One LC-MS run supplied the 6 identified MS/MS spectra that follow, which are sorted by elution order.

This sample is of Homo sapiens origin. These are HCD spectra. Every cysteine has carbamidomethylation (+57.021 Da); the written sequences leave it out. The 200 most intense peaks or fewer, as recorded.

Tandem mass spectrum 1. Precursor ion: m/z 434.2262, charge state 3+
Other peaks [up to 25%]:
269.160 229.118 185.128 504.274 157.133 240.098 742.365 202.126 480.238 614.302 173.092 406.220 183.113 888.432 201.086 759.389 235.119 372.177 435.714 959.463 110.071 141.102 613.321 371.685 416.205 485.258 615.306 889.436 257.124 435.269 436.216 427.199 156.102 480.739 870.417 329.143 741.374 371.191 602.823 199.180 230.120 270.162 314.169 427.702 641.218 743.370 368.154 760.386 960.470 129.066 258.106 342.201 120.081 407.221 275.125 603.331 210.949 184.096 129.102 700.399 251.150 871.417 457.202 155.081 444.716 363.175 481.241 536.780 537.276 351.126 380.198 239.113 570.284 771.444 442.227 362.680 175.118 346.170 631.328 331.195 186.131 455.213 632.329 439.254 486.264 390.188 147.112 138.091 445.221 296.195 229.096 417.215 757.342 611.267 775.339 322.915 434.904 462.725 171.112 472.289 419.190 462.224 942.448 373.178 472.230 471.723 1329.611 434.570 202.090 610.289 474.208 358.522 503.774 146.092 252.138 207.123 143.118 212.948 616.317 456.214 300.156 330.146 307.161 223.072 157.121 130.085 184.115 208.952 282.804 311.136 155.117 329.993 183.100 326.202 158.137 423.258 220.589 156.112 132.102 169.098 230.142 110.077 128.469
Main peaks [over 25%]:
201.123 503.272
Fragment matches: 132.102 -> y1 | 269.160 -> y2 | 406.220 -> y3 | 503.272 -> y4 | 252.138 -> y4^2 | 631.328 -> y5 | 759.389 -> y6 | 380.198 -> y6^2 | 888.432 -> y7 | 444.716 -> y7^2 | 959.463 -> y8 | 480.238 -> y8^2 | 536.780 -> y9^2 | 229.118 -> b2 | 342.201 -> b3 | 251.150 -> y2-H2O | 485.258 -> y4-H2O | 614.302 -> y5-NH3 | 742.365 -> y6-NH3 | 371.685 -> y6-NH3^2 | 870.417 -> y7-H2O | 942.448 -> y8-NH3 | 471.723 -> y8-NH3^2 | 201.123 -> a2 | 157.133 -> internal-LA-CO | 173.092 -> internal-AE-CO | 185.128 -> internal-LA | 201.086 -> internal-AE | 207.123 -> internal-PH-CO | 235.119 -> internal-PH | 240.098 -> internal-EQ-H2O | 257.124 -> internal-QQ | 258.106 -> internal-EQ | 275.125 -> internal-HH | 311.136 -> internal-AEQ-H2O | 314.169 -> internal-LAE | 329.143 -> internal-AEQ | 363.175 -> internal-QPH | 372.177 -> internal-PHH | 442.227 -> internal-LAEQ | 457.202 -> internal-AEQQ | 110.071 -> immonium H | 158.137 -> internal-LA-CO+i | 186.131 -> internal-LA+i | 202.090 -> internal-AE+i | 202.126 -> a2+i | 230.120 -> b2+i | 270.162 -> y2+i | 330.146 -> internal-AEQ+i | 373.178 -> internal-PHH+i | 407.221 -> y3+i | 445.221 -> y7^2+i | 480.739 -> y8^2+i | 481.241 -> y8^2+2i | 486.264 -> y4-H2O+i | 504.274 -> y4+i | 615.306 -> y5-NH3+i | 743.370 -> y6-NH3+i | 760.386 -> y6+i | 871.417 -> y7-H2O+i | 889.436 -> y7+i | 960.470 -> y8+i
Peptide candidates:
#1 DLLAEQQPHHL (99%)
Theoretical neutral mass: 1299.6571 Da | Intensity explained: 75% | Bonds covered: 9 of 10 | Protein's organism: Homo sapiens | Precursor neutral mass: 1299.657 Da

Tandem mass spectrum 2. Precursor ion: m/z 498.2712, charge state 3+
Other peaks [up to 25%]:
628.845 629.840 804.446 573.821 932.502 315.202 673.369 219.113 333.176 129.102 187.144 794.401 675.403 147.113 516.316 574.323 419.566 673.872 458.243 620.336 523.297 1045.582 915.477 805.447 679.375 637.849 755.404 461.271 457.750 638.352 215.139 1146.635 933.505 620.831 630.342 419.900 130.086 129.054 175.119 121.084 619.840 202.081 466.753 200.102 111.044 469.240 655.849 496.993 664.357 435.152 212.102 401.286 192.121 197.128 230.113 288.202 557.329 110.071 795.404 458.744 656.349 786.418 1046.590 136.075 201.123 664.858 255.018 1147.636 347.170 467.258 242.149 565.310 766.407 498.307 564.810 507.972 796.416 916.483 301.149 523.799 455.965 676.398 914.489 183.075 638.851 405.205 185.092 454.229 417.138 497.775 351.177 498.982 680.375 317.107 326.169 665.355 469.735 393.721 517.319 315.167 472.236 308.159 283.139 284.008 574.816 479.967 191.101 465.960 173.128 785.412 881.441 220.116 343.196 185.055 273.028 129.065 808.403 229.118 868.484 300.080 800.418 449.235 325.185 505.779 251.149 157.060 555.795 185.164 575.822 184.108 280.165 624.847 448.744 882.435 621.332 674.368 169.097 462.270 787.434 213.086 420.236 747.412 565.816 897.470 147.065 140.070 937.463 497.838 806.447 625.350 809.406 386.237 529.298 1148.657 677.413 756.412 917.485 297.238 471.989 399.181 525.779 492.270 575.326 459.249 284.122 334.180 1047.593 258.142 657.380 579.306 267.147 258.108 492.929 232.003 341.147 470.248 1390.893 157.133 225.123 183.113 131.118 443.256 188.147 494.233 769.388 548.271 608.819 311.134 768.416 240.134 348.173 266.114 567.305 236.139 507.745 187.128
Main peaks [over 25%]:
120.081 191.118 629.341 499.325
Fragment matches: 147.113 -> y1 | 333.176 -> y3 | 461.271 -> y4 | 675.403 -> y6 | 804.446 -> y7 | 932.502 -> y8 | 466.753 -> y8^2 | 1045.582 -> y9 | 523.297 -> y9^2 | 1146.635 -> y10 | 573.821 -> y10^2 | 637.849 -> y11^2 | 673.369 -> y12^2 | 219.113 -> b2 | 347.170 -> b3 | 129.102 -> y1-H2O | 130.086 -> y1-NH3 | 258.142 -> y2-H2O | 315.167 -> y3-H2O | 443.256 -> y4-H2O | 557.329 -> y5-NH3 | 393.721 -> y7-H2O^2 | 914.489 -> y8-H2O | 915.477 -> y8-NH3 | 457.750 -> y8-H2O^2 | 458.243 -> y8-NH3^2 | 564.810 -> y10-H2O^2 | 565.310 -> y10-NH3^2 | 628.845 -> y11-H2O^2 | 629.341 -> y11-NH3^2 | 664.357 -> y12-H2O^2 | 191.118 -> a2 | 492.270 -> precursor-H2O^3 | 187.144 -> internal-TL-CO | 197.128 -> internal-TL-H2O | 200.102 -> internal-AQ | 212.102 -> internal-QT-H2O | 215.139 -> internal-TL | 230.113 -> internal-QT | 242.149 -> internal-LQ | 258.108 -> internal-QE | 283.139 -> internal-AQT-H2O | 301.149 -> internal-AQT | 325.185 -> internal-QTL-H2O | 343.196 -> internal-QTL | 472.236 -> internal-TLQE | 120.081 -> immonium F | 121.084 -> immonium F+i | 188.147 -> internal-TL-CO+i | 192.121 -> a2+i | 220.116 -> b2+i | 334.180 -> y3+i | 348.173 -> b3+i | 458.744 -> y8-NH3^2+i | 459.249 -> y8-NH3^2+2i | 462.270 -> y4+i | 467.258 -> y8^2+i | 523.799 -> y9^2+i | 565.816 -> y10-NH3^2+i | 574.323 -> y10^2+i | 629.840 -> y11-NH3^2+i | 630.342 -> y11-NH3^2+2i | 638.352 -> y11^2+i | 638.851 -> y11^2+2i | 664.858 -> y12-H2O^2+i | 665.355 -> y12-H2O^2+2i | 673.872 -> y12^2+i | 674.368 -> y12^2+2i | 805.447 -> y7+i | 806.447 -> y7+2i | 916.483 -> y8-NH3+i | 917.485 -> y8-NH3+2i | 933.505 -> y8+i | 1046.590 -> y9+i | 1047.593 -> y9+2i | 1147.636 -> y10+i
Peptide candidates:
#1 FAQTLQETLKGEK (99%)
Theoretical neutral mass: 1491.7933 Da | Intensity explained: 63% | Bonds covered: 10 of 12 | Protein's organism: Homo sapiens | Precursor neutral mass: 1491.792 Da
Looks chimeric with: SNDYDILR (2+), giving 175.119 -> y1 | 202.081 -> b2 | 288.202 -> y2 | 317.107 -> b3 | 401.286 -> y3 | 516.316 -> y4 | 679.375 -> y5 | 794.401 -> y6

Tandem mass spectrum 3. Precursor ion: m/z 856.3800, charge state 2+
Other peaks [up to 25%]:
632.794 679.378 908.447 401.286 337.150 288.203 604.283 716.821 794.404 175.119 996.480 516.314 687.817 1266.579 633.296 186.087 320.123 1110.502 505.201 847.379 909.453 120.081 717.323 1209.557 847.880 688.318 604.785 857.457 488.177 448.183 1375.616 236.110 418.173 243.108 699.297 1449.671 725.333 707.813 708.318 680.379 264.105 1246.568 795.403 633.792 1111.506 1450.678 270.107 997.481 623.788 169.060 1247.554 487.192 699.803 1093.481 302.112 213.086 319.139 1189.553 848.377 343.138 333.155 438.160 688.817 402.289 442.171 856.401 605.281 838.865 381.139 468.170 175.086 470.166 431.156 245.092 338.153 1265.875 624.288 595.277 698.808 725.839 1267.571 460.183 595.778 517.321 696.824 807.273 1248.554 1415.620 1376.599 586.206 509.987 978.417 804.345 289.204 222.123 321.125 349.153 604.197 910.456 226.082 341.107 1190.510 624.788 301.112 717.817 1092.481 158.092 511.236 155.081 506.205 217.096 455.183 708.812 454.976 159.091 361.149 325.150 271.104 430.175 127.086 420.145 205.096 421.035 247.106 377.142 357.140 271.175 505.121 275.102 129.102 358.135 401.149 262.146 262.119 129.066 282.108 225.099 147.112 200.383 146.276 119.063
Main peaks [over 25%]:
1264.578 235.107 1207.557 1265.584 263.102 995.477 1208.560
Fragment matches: 175.119 -> y1 | 288.203 -> y2 | 401.286 -> y3 | 516.314 -> y4 | 679.378 -> y5 | 794.404 -> y6 | 908.447 -> y7 | 995.477 -> y8 | 1110.502 -> y9 | 1207.557 -> y10 | 604.283 -> y10^2 | 1264.578 -> y11 | 632.794 -> y11^2 | 696.824 -> y12^2 | 1449.671 -> y13 | 725.333 -> y13^2 | 263.102 -> b2 | 320.123 -> b3 | 448.183 -> b4 | 505.201 -> b5 | 158.092 -> y1-NH3 | 271.175 -> y2-NH3 | 1093.481 -> y9-NH3 | 1189.553 -> y10-H2O | 595.277 -> y10-H2O^2 | 1246.568 -> y11-H2O | 1247.554 -> y11-NH3 | 623.788 -> y11-H2O^2 | 1375.616 -> y12-NH3 | 687.817 -> y12-H2O^2 | 716.821 -> y13-NH3^2 | 245.092 -> b2-H2O | 302.112 -> b3-H2O | 430.175 -> b4-H2O | 431.156 -> b4-NH3 | 487.192 -> b5-H2O | 488.177 -> b5-NH3 | 235.107 -> a2 | 847.379 -> precursor-H2O^2 | 127.086 -> internal-GP-CO | 155.081 -> internal-GP | 186.087 -> internal-GQ | 205.096 -> internal-FG | 213.086 -> internal-PD | 243.108 -> internal-GQG | 270.107 -> internal-GPD | 333.155 -> internal-FGQ | 357.140 -> internal-GPDS | 120.081 -> immonium F | 236.110 -> a2+i | 264.105 -> b2+i | 289.204 -> y2+i | 321.125 -> b3+i | 402.289 -> y3+i | 506.205 -> b5+i | 517.321 -> y4+i | 595.778 -> y10-H2O^2+i | 604.785 -> y10^2+i | 624.288 -> y11-H2O^2+i | 624.788 -> y11-H2O^2+2i | 633.296 -> y11^2+i | 633.792 -> y11^2+2i | 680.379 -> y5+i | 688.318 -> y12-H2O^2+i | 688.817 -> y12-H2O^2+2i | 717.323 -> y13-NH3^2+i | 725.839 -> y13^2+i | 795.403 -> y6+i | 847.880 -> precursor-H2O^2+i | 848.377 -> precursor-H2O^2+2i | 909.453 -> y7+i | 910.456 -> y7+2i | 996.480 -> y8+i | 997.481 -> y8+2i | 1111.506 -> y9+i | 1208.560 -> y10+i | 1209.557 -> y10+2i | 1248.554 -> y11-NH3+i | 1265.584 -> y11+i | 1266.579 -> y11+2i | 1450.678 -> y13+i
Peptide candidates:
#1 DFGQGPDSNDYDILR (99%)
Theoretical neutral mass: 1710.7485 Da | Intensity explained: 87% | Bonds covered: 13 of 14 | Protein's organism: Homo sapiens | Precursor neutral mass: 1710.745 Da

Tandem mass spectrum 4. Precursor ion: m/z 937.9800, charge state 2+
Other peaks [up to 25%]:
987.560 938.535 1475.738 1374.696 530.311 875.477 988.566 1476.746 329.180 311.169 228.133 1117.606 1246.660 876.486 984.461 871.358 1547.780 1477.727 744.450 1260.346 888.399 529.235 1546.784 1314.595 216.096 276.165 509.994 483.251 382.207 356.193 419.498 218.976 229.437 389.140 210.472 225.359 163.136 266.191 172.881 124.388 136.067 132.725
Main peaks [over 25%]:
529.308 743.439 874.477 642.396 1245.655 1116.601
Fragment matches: 276.165 -> y2 | 529.308 -> y5 | 642.396 -> y6 | 743.439 -> y7 | 874.477 -> y8 | 987.560 -> y9 | 1116.601 -> y10 | 1245.655 -> y11 | 1374.696 -> y12 | 1475.738 -> y13 | 1546.784 -> y14 | 228.133 -> b2 | 329.180 -> b3 | 888.399 -> b8 | 311.169 -> b3-H2O | 382.207 -> b4-H2O | 483.251 -> b5-H2O | 871.358 -> b8-NH3 | 984.461 -> b9-NH3 | 216.096 -> internal-NT | 530.311 -> y5+i | 875.477 -> y8+i | 876.486 -> y8+2i | 988.566 -> y9+i | 1117.606 -> y10+i | 1246.660 -> y11+i | 1476.746 -> y13+i | 1547.780 -> y14+i
Peptide candidates:
#1 INTATEEELMTLPGVTR (99%)
Theoretical neutral mass: 1873.9455 Da | Intensity explained: 84% | Bonds covered: 12 of 16 | Protein's organism: Homo sapiens | Precursor neutral mass: 1873.945 Da

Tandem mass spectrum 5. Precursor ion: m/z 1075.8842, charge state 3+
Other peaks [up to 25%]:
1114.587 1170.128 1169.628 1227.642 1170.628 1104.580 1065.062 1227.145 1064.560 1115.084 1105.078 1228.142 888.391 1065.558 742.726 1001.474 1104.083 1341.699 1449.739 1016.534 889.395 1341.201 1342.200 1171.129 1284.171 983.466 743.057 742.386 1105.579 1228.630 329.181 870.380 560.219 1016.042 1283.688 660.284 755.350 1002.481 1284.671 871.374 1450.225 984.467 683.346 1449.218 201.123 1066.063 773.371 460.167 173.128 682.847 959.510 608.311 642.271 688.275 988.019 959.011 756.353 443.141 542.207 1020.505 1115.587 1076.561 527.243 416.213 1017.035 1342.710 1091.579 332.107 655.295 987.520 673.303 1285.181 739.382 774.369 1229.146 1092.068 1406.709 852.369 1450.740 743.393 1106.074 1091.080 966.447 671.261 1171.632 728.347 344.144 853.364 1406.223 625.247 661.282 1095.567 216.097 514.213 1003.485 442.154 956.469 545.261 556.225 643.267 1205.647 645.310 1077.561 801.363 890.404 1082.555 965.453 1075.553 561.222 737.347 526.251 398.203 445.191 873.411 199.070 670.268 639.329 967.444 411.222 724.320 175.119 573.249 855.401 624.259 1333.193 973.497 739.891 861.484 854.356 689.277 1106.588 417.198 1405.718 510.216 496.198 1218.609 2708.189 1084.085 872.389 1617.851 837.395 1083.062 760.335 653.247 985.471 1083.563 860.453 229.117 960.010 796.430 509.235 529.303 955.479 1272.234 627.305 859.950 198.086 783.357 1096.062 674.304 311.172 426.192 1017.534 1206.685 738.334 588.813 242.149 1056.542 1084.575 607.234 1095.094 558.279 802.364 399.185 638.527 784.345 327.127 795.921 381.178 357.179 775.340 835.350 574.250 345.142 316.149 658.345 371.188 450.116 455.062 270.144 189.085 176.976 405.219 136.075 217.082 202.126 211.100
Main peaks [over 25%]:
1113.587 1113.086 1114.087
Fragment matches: 175.119 -> y1 | 608.311 -> y6 | 737.347 -> y7 | 1020.505 -> y10 | 588.813 -> y11^2 | 639.329 -> y12^2 | 682.847 -> y13^2 | 739.382 -> y14^2 | 795.921 -> y15^2 | 859.950 -> y16^2 | 959.011 -> y18^2 | 987.520 -> y19^2 | 1016.042 -> y20^2 | 1064.560 -> y21^2 | 1113.086 -> y22^2 | 1169.628 -> y23^2 | 1227.145 -> y24^2 | 1283.688 -> y25^2 | 1341.201 -> y26^2 | 1405.718 -> y27^2 | 1449.218 -> y28^2 | 201.123 -> b2 | 329.181 -> b3 | 416.213 -> b4 | 545.261 -> b5 | 660.284 -> b6 | 773.371 -> b7 | 888.391 -> b8 | 1001.474 -> b9 | 1104.083 -> y22-H2O^2 | 1104.580 -> y22-NH3^2 | 1218.609 -> y24-NH3^2 | 311.172 -> b3-H2O | 398.203 -> b4-H2O | 399.185 -> b4-NH3 | 527.243 -> b5-H2O | 642.271 -> b6-H2O | 755.350 -> b7-H2O | 870.380 -> b8-H2O | 983.466 -> b9-H2O | 173.128 -> a2 | 189.085 -> internal-ST | 198.086 -> internal-QS-H2O | 199.070 -> internal-SE-H2O | 216.097 -> internal-QS | 217.082 -> internal-SE | 229.117 -> internal-DL | 242.149 -> internal-LQ | 316.149 -> internal-SVE | 327.127 -> internal-QSE-H2O | 332.107 -> internal-SED | 344.144 -> internal-DLD | 345.142 -> internal-QSE | 445.191 -> internal-SEDL | 460.167 -> internal-QSED | 202.126 -> b2+i | 661.282 -> b6+i | 683.346 -> y13^2+i | 756.353 -> b7-H2O+i | 774.369 -> b7+i | 860.453 -> y16^2+i | 889.395 -> b8+i | 890.404 -> b8+2i | 959.510 -> y18^2+i | 960.010 -> y18^2+2i | 984.467 -> b9-H2O+i | 985.471 -> b9-H2O+2i | 988.019 -> y19^2+i | 1002.481 -> b9+i | 1003.485 -> b9+2i | 1065.062 -> y21^2+i | 1065.558 -> y21^2+2i | 1066.063 -> y21^2+3i | 1105.078 -> y22-NH3^2+i | 1105.579 -> y22-NH3^2+2i | 1106.074 -> y22-NH3^2+3i | 1113.587 -> y22^2+i | 1114.087 -> y22^2+2i | 1114.587 -> y22^2+3i | 1170.128 -> y23^2+i | 1170.628 -> y23^2+2i | 1171.129 -> y23^2+3i | 1227.642 -> y24^2+i | 1228.142 -> y24^2+2i | 1341.699 -> y26^2+i | 1342.200 -> y26^2+2i | 1342.710 -> y26^2+3i | 1406.223 -> y27^2+i
Peptide candidates:
#1 SLQSEDLDLPPGGPTQIISTRPSVEAFGGTR (99%)
Theoretical neutral mass: 3224.6313 Da | Intensity explained: 83% | Bonds covered: 22 of 30 | Protein's organism: Homo sapiens | Precursor neutral mass: 3224.631 Da

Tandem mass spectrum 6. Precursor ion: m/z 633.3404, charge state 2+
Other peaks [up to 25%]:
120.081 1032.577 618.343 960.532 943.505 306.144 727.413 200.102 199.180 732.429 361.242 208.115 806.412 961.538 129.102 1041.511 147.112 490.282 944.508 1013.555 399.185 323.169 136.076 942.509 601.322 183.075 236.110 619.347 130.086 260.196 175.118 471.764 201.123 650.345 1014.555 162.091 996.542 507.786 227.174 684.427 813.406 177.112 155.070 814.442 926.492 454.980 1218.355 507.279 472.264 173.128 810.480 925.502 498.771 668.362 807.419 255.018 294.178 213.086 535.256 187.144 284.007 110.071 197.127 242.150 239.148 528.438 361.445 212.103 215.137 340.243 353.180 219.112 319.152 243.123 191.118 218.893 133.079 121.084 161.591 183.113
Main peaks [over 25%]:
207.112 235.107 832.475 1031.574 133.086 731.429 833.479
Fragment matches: 147.112 -> y1 | 260.196 -> y2 | 361.242 -> y3 | 490.282 -> y4 | 618.343 -> y5 | 731.429 -> y6 | 832.475 -> y7 | 960.532 -> y8 | 1031.574 -> y9 | 235.107 -> b2 | 306.144 -> b3 | 129.102 -> y1-H2O | 130.086 -> y1-NH3 | 601.322 -> y5-NH3 | 943.505 -> y8-NH3 | 471.764 -> y8-H2O^2 | 1013.555 -> y9-H2O | 507.279 -> y9-H2O^2 | 207.112 -> a2 | 187.144 -> internal-TL-CO | 191.118 -> internal-FA-CO | 197.127 -> internal-TL-H2O | 200.102 -> internal-AQ | 215.137 -> internal-TL | 219.112 -> internal-FA | 242.150 -> internal-LQ | 120.081 -> immonium F | 121.084 -> immonium F+i | 208.115 -> a2+i | 236.110 -> b2+i | 472.264 -> y8-H2O^2+i | 507.786 -> y9-H2O^2+i | 619.347 -> y5+i | 732.429 -> y6+i | 833.479 -> y7+i | 944.508 -> y8-NH3+i | 961.538 -> y8+i | 1014.555 -> y9-H2O+i | 1032.577 -> y9+i
Peptide candidates:
#1 SFAQTLQETLK (99%)
Theoretical neutral mass: 1264.6663 Da | Intensity explained: 73% | Bonds covered: 9 of 10 | Protein's organism: Homo sapiens | Precursor neutral mass: 1264.666 Da